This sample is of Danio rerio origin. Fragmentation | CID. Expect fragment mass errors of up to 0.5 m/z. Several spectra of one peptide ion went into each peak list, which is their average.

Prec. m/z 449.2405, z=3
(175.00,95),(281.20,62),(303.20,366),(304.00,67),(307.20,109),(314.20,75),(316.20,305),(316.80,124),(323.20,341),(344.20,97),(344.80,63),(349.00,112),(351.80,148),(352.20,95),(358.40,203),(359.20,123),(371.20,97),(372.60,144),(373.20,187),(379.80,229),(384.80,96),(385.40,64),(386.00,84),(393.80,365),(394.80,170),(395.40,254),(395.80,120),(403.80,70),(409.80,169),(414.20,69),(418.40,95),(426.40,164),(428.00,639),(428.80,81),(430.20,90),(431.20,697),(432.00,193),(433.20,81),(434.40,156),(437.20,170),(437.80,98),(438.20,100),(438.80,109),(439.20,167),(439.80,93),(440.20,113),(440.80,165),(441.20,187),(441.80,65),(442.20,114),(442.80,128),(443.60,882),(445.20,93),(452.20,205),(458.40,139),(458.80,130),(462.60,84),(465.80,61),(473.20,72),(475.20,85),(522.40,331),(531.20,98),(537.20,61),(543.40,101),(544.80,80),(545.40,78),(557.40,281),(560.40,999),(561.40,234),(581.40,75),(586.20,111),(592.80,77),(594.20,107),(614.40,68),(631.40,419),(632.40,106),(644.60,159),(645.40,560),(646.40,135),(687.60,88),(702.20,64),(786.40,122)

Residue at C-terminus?
Arginine, written R.

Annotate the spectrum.
  303.20 y2
  431.20 y3
  560.40 y4
  631.40 y5
  316.20 y5++
  351.80 y6++
  395.40 y7++
  557.40 b5
  358.40 b7++
  786.40 b8
  393.80 b8++
  522.40 b10++
  414.20 y3-NH3
  614.40 y5-NH3
  458.40 b4 or b9++
  443.60 precursor-H2O+++
  561.40 y4 isotope
  632.40 y5 isotope

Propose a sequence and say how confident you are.
1. LKSEVSAAEQQR 99%

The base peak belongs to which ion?
Identity of m/z 560.40: y4 - the last 4 residues (EQQR), charge 1+.

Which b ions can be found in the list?
b5, b7, b8 and b10.

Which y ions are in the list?
y2, y3, y4, y5, y6 and y7.